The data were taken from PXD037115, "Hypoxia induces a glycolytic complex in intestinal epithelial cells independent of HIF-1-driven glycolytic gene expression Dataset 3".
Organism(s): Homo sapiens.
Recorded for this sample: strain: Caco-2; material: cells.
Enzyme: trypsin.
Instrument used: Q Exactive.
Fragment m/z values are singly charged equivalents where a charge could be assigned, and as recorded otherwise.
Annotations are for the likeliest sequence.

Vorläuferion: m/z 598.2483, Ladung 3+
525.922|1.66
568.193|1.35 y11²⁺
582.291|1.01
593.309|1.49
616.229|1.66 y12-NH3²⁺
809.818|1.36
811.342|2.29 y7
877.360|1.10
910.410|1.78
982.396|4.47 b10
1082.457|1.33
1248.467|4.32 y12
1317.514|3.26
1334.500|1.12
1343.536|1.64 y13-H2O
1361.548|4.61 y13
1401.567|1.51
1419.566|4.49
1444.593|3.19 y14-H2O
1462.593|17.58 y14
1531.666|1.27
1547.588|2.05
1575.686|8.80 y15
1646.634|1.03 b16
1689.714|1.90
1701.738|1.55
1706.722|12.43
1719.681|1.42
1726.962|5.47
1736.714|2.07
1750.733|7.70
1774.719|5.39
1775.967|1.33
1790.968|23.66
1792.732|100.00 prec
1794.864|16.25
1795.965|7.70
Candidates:
- GC[+57.0215]ITIIGGGDTATC[+57.0215]C[+57.0215]AK with a calcium ion in place of two protons (+37.947 Da); the site is not settled: about even